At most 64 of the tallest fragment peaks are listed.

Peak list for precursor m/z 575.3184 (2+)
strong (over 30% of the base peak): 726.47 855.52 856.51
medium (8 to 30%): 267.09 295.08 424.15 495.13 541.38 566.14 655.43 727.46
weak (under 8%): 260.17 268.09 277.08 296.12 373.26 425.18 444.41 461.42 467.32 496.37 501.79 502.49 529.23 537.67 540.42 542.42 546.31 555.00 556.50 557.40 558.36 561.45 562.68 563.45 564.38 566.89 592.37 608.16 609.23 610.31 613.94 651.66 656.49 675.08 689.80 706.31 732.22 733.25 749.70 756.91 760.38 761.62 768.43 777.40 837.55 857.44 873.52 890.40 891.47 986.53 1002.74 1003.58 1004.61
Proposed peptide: FFEANPALLK (prob. 0.99)
Modified residues: none
Theoretical neutral mass: 1148.6230 Da
Precursor error: -0.7 ppm
Intensity explained: 82%
Bonds covered: 8 of 9
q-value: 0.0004
Order taken from the database: P6-A7
Ion assignments: 260.17: y(2) +LK; 373.26: y(3) +L; 541.38: y(5) +PA; 655.43: y(6) +N; 726.47: y(7) +A; 855.52: y(8) +E; 501.79: y(9)^2 +F; 295.08: b(2) +FF; 424.15: b(3) +E; 495.13: b(4) +A; 609.23: b(5) +N; 890.40: b(8) +PAL; 1003.58: b(9) +L; 592.37: b(5)-NH3; 267.09: a(2); 566.14: parent-H2O^2; 425.18: b(3) isotope; 542.42: y(5) isotope; 610.31: b(5) isotope; 656.49: y(6) isotope; 727.46: y(7) isotope; 856.51: y(8) isotope; 891.47: b(8) isotope; 1004.61: b(9) isotope

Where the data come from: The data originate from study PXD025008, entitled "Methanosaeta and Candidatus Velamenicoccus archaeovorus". Recorded for this sample: run type: fraction series; organism: Methanosaeta and Candidatus Velamenicoccus archaeovorus (enrichment culture); material: cells; medium: methanogenic medium with limonene as carbon source; fraction: gel slice 01. Proteins were proteolysed with trypsin. The instrument in this experiment was LTQ Orbitrap Velos; ions were fragmented by CID. The fragment scans are low resolution (about ±0.5 m/z).